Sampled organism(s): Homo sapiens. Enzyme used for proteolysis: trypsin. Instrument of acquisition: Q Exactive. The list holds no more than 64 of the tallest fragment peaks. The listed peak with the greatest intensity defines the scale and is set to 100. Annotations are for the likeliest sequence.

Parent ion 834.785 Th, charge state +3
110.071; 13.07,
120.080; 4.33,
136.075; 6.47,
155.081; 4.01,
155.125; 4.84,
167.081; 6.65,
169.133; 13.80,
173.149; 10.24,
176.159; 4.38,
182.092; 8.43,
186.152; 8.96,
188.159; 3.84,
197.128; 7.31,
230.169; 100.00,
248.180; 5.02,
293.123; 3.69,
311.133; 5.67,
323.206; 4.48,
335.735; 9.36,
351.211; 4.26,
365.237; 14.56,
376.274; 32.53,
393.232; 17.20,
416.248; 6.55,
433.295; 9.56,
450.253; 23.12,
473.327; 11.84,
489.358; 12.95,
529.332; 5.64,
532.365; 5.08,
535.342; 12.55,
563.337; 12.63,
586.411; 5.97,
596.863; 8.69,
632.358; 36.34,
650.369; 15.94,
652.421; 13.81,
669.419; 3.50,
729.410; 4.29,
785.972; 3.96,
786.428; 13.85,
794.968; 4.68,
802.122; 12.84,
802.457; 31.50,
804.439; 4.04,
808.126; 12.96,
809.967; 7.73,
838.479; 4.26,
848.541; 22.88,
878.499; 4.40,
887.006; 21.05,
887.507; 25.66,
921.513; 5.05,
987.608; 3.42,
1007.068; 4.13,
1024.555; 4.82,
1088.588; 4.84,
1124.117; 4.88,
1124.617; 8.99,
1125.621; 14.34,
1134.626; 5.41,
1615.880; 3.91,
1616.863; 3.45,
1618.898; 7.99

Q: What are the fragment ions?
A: {"y1 +K[TMT6plex]": 376.274, "y2 +L": 489.358, "y3 +Y": 652.421, "y5 +PV": 848.541, "y8^2 +STR": 596.863, "y12^2": 809.967, "y13^2 +G": 838.479, "y14^2 +P": 887.006, "b1 +[TMT6plex]-Y": 393.232, "b2 +G": 450.253, "b3 +L": 563.337, "y6-NH3": 987.608, "y14-NH3^2": 878.499, "y15-H3PO4^2": 921.513, "b4-H3PO4": 632.358, "b5-H3PO4": 729.410, "b6-H3PO4": 786.428, "a1": 365.237, "a3": 535.342, "parent-H3PO4^3": 802.122, "int. PG": 155.081, "int. PV-CO": 169.133, "int. PV": 197.128, "imm Y": 136.075, "intact tag": 230.169, "parent-H3PO4^3 M+1": 802.457, "y14^2 M+1": 887.507}

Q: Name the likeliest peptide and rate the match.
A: [TMT6plex]-YGLS[Phospho]PGPVTESTRPVYLK[TMT6plex] - 0.98

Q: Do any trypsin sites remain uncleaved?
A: It has none.

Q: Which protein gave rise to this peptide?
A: Inner nuclear membrane protein Man1 (LEMD3, Q9Y2U8), residues 24 to 41.

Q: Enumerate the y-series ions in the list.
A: y1, y2, y3, y5, y8, y12, y13 and y14.

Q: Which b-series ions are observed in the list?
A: b1, b2 and b3.